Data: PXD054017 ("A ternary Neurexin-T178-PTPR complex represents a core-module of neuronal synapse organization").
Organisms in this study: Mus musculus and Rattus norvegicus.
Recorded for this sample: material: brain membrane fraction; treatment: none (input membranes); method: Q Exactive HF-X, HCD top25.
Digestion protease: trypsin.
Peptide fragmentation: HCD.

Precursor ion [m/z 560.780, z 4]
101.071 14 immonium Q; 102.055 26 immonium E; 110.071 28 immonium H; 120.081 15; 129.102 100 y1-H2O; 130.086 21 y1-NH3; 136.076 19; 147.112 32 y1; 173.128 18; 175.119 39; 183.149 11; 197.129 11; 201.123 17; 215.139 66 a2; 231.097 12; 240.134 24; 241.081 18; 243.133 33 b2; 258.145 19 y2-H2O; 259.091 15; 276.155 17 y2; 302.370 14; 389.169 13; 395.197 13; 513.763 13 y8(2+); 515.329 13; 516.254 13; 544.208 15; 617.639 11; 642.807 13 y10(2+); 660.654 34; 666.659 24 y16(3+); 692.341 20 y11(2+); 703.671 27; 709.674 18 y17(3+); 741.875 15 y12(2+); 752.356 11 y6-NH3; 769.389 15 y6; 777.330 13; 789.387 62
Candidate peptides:
  LEEEEKVVEEEKQEHVEK, probability 0.99
Mods: none | Elemental formula: C95H154N24O38 | Calculated mass: 2239.0856 Da | Stretches of unproven order: E3-K6, E11-K12, Q13-V16